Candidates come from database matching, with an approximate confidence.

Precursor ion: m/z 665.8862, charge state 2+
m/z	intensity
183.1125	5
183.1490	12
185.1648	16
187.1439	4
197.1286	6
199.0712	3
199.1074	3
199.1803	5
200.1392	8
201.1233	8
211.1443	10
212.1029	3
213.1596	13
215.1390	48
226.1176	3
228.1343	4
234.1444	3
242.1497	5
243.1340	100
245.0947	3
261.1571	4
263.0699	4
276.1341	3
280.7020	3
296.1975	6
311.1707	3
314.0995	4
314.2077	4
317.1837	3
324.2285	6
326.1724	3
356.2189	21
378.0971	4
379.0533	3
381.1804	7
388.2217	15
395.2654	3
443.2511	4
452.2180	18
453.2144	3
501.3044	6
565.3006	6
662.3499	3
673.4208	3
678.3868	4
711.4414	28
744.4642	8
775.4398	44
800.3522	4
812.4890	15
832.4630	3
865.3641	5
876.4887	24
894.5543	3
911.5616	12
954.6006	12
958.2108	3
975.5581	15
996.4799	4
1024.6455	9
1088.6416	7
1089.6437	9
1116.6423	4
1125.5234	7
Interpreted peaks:
ion	m/z
y2+	234.1444
y3+	381.1804
y4+	452.2180
y5+	565.3006
y6+	678.3868
y7+	775.4398
y7++	388.2217
y8+	876.4887
y9+	975.5581
y10+	1088.6416
b2+	243.1340
b3+	356.2189
y3-CH4SO+	317.1837
y5-CH4SO+	501.3044
y7-CH4SO+	711.4414
y8-CH4SO+	812.4890
y9-CH4SO+	911.5616
y10-CH4SO+	1024.6455
a2+	215.1390
internal-VT-H2O	183.1125
internal-PL-CO	183.1490
internal-IV-CO	185.1648
internal-TP	199.1074
internal-VT	201.1233
internal-PL	211.1443
internal-IV	213.1596
internal-IVT-H2O	296.1975
internal-IVT	314.2077
internal-PLI	324.2285
internal-PLIA	395.2654
internal-EIVT	443.2511
Ranking:
  IEIVTPLIAM(+15.99)SK [firm, 99%]
Share of listed intensity explained: 76%
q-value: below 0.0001
Protein: 7-cyano-7-deazaguanine synthase (queC, Q8KF00)
Position in protein: 156-167
Protein's organism: Chlorobaculum tepidum
Observed mass: 1329.758 Da
Order not fixed by the main ion series: I1-E2, S11-K12

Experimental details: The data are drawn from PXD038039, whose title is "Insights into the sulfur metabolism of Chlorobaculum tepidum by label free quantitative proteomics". Sample: Chlorobaculum tepidum TLS. The sample: material: whole cell lysate; time: 40 hours post incubation. Protease: trypsin. How were the ions fragmented? By HCD.